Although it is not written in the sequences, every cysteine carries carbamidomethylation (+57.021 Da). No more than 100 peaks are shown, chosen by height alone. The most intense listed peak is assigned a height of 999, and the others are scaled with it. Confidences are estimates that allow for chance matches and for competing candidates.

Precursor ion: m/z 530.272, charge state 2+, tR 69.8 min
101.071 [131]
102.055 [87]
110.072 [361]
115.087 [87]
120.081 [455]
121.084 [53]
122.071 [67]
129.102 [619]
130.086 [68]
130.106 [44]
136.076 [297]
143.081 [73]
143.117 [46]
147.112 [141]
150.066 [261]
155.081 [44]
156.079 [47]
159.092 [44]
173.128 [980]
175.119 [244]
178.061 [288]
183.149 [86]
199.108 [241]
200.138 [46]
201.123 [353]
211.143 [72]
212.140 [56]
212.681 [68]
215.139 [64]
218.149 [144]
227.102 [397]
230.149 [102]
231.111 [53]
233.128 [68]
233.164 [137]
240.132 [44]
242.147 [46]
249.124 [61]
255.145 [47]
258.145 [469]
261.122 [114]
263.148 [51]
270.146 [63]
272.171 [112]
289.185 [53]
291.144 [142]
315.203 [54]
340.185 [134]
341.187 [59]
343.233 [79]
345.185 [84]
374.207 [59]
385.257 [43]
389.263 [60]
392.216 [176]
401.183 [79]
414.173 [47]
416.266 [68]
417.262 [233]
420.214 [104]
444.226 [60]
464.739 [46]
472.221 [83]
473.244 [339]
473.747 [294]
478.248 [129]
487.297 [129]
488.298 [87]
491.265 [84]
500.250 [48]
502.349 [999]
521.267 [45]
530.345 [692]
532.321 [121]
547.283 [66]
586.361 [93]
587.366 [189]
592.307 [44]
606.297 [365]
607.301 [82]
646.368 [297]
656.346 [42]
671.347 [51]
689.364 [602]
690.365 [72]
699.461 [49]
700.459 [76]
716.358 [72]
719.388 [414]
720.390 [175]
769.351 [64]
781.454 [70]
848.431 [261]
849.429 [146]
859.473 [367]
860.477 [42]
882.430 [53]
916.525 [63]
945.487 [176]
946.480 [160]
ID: EFHNFIPR
Certainty: fairly high, 90%
Competing matches: none found
Modified residues: none
Theoretical neutral mass: 1058.5298 Da
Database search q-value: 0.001
Source protein: Transmembrane protein 135 (Tmem135, Q9CYV5)
Location: 434-441
Taxon: Mus musculus
Residues whose order the peaks leave open: E1-F2
Interpreted peaks: immonium F 120.081, immonium H 110.072, y5+ 646.368, y1+ 175.119, y6++ 392.216, y4+ 532.321, y2+ 272.171, a1+ 102.055, a2+ 249.124, immonium F 13C 121.084, b3+ 414.173, y2-NH3+ 255.145, precursor-H2O++ 521.267, y3+ 385.257
Further peaks fit a co-eluting peptide: TVGLPTAMAAK (2+), giving y1+ 147.112, b2+ 201.123, y2+ 218.149, b3+ 258.145, y3+ 289.185, y5+ 491.265, y6+ 592.307, y7+ 689.364, y9+ 859.473

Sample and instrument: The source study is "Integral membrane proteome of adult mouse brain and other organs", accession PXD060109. In terms of species, the sample is from Mus musculus. Sample conditions: genotype: wild type; material: kidney; extract: integral membrane fraction (carbonate-extracted); time: adult. The protease here was trypsin.